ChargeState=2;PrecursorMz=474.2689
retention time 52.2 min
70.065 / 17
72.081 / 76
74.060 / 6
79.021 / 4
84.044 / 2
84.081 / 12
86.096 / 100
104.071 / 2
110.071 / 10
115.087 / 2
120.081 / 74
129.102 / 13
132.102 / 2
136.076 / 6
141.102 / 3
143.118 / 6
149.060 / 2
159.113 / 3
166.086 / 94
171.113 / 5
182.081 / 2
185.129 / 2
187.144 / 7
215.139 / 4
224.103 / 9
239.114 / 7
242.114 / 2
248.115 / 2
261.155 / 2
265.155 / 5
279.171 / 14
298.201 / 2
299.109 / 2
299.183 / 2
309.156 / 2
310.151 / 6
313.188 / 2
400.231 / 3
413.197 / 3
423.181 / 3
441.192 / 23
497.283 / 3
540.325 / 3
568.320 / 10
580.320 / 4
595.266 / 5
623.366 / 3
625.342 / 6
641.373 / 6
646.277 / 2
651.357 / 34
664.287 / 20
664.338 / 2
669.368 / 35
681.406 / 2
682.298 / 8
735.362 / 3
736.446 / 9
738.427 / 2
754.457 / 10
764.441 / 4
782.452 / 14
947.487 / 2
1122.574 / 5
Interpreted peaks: {"166.09": "y1", "279.17": "y2", "299.18": "b3", "400.23": "b4", "497.28": "b5", "568.32": "b6", "669.37": "b7", "782.45": "b8", "651.36": "b7-18", "764.44": "b8-18", "115.09": "a2", "540.33": "a6", "641.37": "a7", "754.46": "a8", "187.14": "internal TL-28", "215.14": "internal TL", "70.07": "immonium P", "74.06": "immonium T", "86.10": "immonium L/I", "120.08": "immonium F"}
Candidate: AARTPATLF
How sure: near certain
Modified residues: none
Chemical formula: C43H70N12O12
Calculated mass: 946.5236 Da
Cleavages seen: 6 of 8

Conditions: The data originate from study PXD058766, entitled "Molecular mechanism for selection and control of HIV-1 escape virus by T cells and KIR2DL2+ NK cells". The study covers Homo sapiens and Human immunodeficiency virus 1. The sample: strain: CD4.221-C*12:02; material: B lymphoblastoid cells; treatment: HIV-1 NL4-3 PolV472A infection; genotype: virus Pol V472A mutant; time: 3 days post infection; extract: HLA class I peptides (W6/32 immunoprecipitation); fraction: even fraction pool. Peptides analyzed as is, no protease digest. The instrument was Q Exactive HF.